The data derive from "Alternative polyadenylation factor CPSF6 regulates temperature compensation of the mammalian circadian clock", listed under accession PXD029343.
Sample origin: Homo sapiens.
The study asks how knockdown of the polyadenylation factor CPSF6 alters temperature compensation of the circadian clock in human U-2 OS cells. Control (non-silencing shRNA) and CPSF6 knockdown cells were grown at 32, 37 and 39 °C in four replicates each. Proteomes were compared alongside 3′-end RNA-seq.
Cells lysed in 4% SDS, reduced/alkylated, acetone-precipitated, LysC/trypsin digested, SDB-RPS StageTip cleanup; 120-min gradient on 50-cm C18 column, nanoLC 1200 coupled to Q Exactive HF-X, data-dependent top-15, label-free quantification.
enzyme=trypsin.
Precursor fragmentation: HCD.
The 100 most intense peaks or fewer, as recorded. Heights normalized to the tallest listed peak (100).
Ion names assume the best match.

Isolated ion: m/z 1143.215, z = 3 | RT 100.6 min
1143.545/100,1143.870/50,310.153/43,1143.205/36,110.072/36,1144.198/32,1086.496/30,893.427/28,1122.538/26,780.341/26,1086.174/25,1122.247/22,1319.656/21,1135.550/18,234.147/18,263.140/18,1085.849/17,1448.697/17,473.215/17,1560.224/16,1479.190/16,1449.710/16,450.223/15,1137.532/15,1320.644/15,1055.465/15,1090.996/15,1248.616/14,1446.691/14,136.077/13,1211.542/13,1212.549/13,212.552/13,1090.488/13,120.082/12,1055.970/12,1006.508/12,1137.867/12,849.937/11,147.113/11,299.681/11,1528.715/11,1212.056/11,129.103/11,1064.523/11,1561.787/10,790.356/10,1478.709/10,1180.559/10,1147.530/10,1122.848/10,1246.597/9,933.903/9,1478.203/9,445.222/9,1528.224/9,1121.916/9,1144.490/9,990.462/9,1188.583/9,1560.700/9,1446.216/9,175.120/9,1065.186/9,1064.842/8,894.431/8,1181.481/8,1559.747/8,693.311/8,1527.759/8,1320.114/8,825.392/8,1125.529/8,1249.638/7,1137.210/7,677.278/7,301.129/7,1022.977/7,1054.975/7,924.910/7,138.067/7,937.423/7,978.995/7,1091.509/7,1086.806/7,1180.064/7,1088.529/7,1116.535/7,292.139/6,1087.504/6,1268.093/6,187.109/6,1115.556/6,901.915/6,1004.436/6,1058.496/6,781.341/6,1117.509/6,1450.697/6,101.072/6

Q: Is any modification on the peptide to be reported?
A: Yes, namely oxidation on M6.

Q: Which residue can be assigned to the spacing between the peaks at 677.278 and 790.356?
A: It works out to 113.078, which fits leucine or isoleucine (L/I) (residue mass 113.084).

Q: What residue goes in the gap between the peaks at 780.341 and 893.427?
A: It works out to 113.086, which fits leucine or isoleucine (L/I) (residue mass 113.084).

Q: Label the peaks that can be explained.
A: 147.113: y(1) +K, 234.147: y(2) +S, 450.223: y(4) +SE, 693.311: y(6) +NE, 780.341: y(7) +S, 893.427: y(8) +L, 1006.508: y(9) +I, 1135.550: y(10) +E, 1248.616: y(11) +L, 1319.656: y(12) +A, 1448.697: y(13) +E, 1561.787: y(14) +L, 849.937: y(15) 2+ +H, 1188.583: y(21) 2+, 1478.203: y(26) 2+, 1559.747: y(27) 2+ +Y, 1085.849: y(28) 3+ +H, 310.153: b(3) +TAH, 473.215: b(4) +Y, 677.278: b(6) +GM(ox), 790.356: b(7) +L, 937.423: b(8) +F, 1181.481: b(10) +DE, 933.903: b(16) 2+, 990.462: b(17) 2+ +L, 1054.975: b(18) 2+ +E, 1090.488: b(19) 2+ +A, 1211.542: b(21) 2+ +LE, 1268.093: b(22) 2+ +I, 129.103: y(1)-H2O, 1115.556: y(20)-NH3 2+, 1180.064: y(21)-NH3 2+, 292.139: b(3)-H2O, 924.910: b(16)-H2O 2+, 445.222: a(4), 1137.210: p-H2O 3+, 1143.205: p 3+, 301.129: internal HY, 101.072: immonium Q, 110.072: immonium H, 120.082: immonium F, 136.077: immonium Y, 781.341: y(7) 13C, 894.431: y(8) 13C, 1086.174: y(28) 3+ 13C, 1090.996: b(19) 2+ 13C, 1143.545: p 3+ 13C, 1143.870: p 3+ 13C2, 1144.198: p 3+ 13C3, 1180.559: y(21)-NH3 2+ 13C, 1449.710: y(13) 13C, 1478.709: y(26) 2+ 13C

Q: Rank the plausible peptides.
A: TAHYGM(ox)LFDEYQGLSHLEALEILSNESESK
P(correct): 99%